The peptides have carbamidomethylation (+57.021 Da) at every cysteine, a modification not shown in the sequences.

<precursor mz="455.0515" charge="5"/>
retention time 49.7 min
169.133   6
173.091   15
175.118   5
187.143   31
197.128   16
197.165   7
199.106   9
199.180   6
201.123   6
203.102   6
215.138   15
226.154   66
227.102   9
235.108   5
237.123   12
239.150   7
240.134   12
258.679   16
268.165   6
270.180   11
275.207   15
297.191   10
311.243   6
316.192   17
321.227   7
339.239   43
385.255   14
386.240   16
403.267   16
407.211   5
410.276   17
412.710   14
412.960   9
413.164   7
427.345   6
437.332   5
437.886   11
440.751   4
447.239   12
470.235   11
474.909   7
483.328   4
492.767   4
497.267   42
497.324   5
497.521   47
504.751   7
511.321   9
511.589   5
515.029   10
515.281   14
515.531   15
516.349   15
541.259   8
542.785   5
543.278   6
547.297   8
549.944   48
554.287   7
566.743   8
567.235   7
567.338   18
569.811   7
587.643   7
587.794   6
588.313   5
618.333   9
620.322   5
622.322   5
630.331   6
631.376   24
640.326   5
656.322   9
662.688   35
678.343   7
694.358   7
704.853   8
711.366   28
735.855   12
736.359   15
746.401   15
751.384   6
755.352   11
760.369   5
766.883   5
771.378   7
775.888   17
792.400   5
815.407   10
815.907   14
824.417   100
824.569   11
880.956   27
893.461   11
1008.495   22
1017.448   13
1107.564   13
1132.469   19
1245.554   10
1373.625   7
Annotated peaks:
int. TA 173.091
a2 187.143
b2-H2O 197.128
int. PE-CO 199.106
b2 215.138
int. PK 226.154
int. PE 227.102
y4++ 258.679
b3-H2O 268.165
y2 275.207
int. APK 297.191
y5++ 316.192
int. PKI 339.239
y3-H2O 385.255
y3-NH3 386.240
y3 403.267
int. APKI 410.276
int. PEGE 413.164
y7++ 447.239
a5 483.328
y8++ 504.751
b5 511.321
y4 516.349
int. PEGEK 541.259
y14+++ 549.944
y9++ 554.287
y15+++ 587.643
y10++ 618.333
y16+++ 630.331
y5 631.376
int. PEGEKV 640.326
y17+++ 662.688
y12++ 711.366
y6 746.401
y13-H2O++ 766.883
y13++ 775.888
y14-H2O++ 815.407
y14-NH3++ 815.907
y14++ 824.417
y15++ 880.956
y8 1008.495
y9 1107.564
Top candidate: LTAPKIPEGEKVDFDDIQKK
Conf.: very high, 99%
Mods: none; Explained intensity: 59%; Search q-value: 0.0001

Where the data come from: Species sampled: Mus musculus. Conditions of this sample: material: tibialis anterior muscle (pooled); extract: diGly (K-ε-GG) ubiquitin remnant peptide enrichment. Proteins were subjected to digestion with trypsin. Spectra were acquired by HCD fragmentation; the instrument was Orbitrap Fusion Lumos.